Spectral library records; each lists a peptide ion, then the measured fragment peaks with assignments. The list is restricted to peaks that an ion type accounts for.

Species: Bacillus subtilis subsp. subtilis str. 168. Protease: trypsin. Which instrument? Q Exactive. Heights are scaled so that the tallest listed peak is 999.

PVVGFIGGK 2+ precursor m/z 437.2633
1. (120.081 146) imm. F
2. (129.102 117) y1-H2O
3. (130.087 36) y1-NH3
4. (147.113 68) y1
5. (169.134 999) a2
6. (186.124 27) y2-H2O
7. (197.129 374) b2
8. (204.135 85) y2
9. (296.197 28) b3
10. (304.166 102) int(VGF)
11. (318.183 15) int(GFI)
12. (374.240 175) y4
13. (403.233 25) int(VVGF)
14. (417.249 24) int(VGFI)
15. (500.291 16) b5
16. (521.310 63) y5
17. (578.331 227) y6
18. (677.399 415) y7
19. (776.468 130) y8
20. (873.520 15) precursor
Match confidence: 0.99